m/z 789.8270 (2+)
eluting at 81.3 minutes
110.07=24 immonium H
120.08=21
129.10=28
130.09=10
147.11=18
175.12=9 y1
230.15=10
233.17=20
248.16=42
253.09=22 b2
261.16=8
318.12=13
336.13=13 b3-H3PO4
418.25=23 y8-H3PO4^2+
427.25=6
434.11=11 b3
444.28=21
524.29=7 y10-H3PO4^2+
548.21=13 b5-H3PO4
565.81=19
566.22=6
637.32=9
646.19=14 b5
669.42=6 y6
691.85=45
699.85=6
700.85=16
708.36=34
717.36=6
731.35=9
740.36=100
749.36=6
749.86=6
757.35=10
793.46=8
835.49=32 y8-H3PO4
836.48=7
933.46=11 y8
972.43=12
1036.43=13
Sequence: HDT(ph)PDPS(ph)PLRGAR (0.90)
Modified residues: phosphorylation on T3 and phosphorylation on S7
Calculated mass: 1577.6389 Da
Precursor error: +0.4 ppm
Source protein: BUD13 homolog (BUD13, Q9BRD0)
Protein positions: 157-169

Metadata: Species: Homo sapiens. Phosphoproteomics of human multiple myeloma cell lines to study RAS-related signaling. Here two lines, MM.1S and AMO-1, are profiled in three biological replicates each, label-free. Protein cleavage by trypsin. Instrument: Q Exactive Plus (fragmentation by HCD).